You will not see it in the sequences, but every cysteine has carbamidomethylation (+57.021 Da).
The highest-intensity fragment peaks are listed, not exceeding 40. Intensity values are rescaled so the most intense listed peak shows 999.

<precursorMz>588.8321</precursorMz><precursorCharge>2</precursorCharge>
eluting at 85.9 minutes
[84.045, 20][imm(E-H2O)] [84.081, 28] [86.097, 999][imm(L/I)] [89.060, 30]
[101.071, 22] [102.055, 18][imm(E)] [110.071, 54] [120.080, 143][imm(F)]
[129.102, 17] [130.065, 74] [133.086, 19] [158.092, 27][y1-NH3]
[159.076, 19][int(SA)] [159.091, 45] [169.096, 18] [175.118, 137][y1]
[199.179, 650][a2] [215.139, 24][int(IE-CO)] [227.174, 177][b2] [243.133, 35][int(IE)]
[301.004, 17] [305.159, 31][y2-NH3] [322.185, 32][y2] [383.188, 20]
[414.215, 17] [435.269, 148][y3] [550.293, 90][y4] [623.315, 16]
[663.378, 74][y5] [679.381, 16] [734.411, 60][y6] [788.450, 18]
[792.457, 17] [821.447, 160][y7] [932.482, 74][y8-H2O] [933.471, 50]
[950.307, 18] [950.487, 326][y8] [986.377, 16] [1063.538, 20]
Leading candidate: LIESALDLFR
Confidence: near certain, 99%
Could also be: none
Modifications: none | Chemical formula: C54H89N13O16 | Monoisotopic mass: 1175.6550 Da | Precursor error: -4.6 ppm | Intensity explained: 86% | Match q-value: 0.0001 | From protein: ATP phosphoribosyltransferase (hisG, A0A0K2G8S0) | Residues: 15-24 | Organism: Nitrospira moscoviensis | Residues whose order the peaks leave open: none

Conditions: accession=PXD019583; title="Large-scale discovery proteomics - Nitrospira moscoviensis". Taxon: Nitrospira moscoviensis. Sample details: run type: fraction series; strain: M-1; genome: NZ_CP011801.1; material: cells; medium: NOB mineral salts medium with nitrite; setting: membrane bioreactor, steady state; extract: soluble protein fraction, high pH reversed-phase fractionated; fraction: high pH fraction 7. Enzymatic digestion was performed using trypsin. Data acquired on Q Exactive.